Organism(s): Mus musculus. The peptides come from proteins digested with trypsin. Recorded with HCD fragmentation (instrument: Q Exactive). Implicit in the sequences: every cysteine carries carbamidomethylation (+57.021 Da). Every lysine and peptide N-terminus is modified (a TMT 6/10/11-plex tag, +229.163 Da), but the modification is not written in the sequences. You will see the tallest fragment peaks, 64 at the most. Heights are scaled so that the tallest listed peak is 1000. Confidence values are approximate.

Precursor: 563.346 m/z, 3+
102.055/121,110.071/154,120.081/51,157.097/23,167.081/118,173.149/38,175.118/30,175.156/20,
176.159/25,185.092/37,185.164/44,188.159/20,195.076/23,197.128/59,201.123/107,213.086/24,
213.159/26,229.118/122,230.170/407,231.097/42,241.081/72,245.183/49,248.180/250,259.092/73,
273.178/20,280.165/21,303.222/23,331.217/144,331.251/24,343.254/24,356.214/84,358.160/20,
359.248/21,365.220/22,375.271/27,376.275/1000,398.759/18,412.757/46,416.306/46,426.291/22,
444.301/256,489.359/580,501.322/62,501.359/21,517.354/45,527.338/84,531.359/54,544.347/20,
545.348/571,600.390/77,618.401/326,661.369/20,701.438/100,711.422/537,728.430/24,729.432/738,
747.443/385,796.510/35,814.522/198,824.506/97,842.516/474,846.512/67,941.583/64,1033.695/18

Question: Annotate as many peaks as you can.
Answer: 376.275 y1 +K, 489.359 y2 +L, 245.183 y2++, 618.401 y3 +E, 747.443 y4 +E, 846.512 y5 +V, 331.217 b1 +T, 444.301 b2 +I, 545.348 b3 +T, 729.432 b5 +PS, 842.516 b6 +L, 941.583 b7 +V, 359.248 y1-NH3, 600.390 y3-H2O, 365.220 y4-H2O++, 426.291 b2-H2O, 527.338 b3-H2O, 711.422 b5-H2O, 824.506 b6-H2O, 303.222 a1, 416.306 a2, 517.354 a3, 701.438 a5, 814.522 a6, 157.097 internal-PS-CO, 167.081 internal-PS-H2O, 185.092 internal-PS, 185.164 internal-LV-CO, 201.123 internal-SL, 213.159 internal-LV, 229.118 internal-VE, 231.097 internal-EE-CO, 241.081 internal-EE-H2O, 259.092 internal-EE, 358.160 internal-VEE, 102.055 imm E, 230.170 intact tag

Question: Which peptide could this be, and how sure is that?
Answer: TITPSLVEELK
How sure: 99%

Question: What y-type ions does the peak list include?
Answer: y1, y2, y3, y4 and y5.